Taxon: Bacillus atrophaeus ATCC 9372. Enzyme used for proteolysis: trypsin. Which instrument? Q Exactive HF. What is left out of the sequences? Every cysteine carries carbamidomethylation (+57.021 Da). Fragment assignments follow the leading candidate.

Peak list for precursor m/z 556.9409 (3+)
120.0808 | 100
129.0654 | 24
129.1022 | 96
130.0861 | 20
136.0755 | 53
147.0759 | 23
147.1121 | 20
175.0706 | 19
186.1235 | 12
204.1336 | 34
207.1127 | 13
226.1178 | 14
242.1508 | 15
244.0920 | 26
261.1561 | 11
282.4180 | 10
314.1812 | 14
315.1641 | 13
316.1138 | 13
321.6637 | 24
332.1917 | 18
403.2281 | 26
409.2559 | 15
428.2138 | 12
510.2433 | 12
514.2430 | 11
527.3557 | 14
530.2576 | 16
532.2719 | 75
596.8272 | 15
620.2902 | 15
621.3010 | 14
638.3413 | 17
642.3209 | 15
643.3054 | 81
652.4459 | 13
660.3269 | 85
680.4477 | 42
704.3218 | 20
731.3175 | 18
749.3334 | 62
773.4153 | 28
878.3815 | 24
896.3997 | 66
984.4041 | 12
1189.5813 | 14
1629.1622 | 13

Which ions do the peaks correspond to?
147.1121 (y1 +K), 204.1336 (y2 +G), 332.1917 (y3 +Q), 403.2281 (y4 +A), 532.2719 (y5 +E), 660.3269 (y6 +Q), 773.4153 (y7 +L), 175.0706 (b2 +SS), 620.2902 (b6), 749.3334 (b7 +E), 896.3997 (b8 +F), 129.1022 (y1-H2O), 130.0861 (y1-NH3), 186.1235 (y2-H2O), 314.1812 (y3-H2O), 315.1641 (y3-NH3), 642.3209 (y6-H2O), 643.3054 (y6-NH3), 321.6637 (y6-H2O^2), 244.0920 (b3-H2O), 731.3175 (b7-H2O), 878.3815 (b8-H2O), 147.0759 (a2), 242.1508 (internal LQ), 120.0808 (F immonium)

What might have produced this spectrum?
  SSSKTEEFLQEAQGK (99%)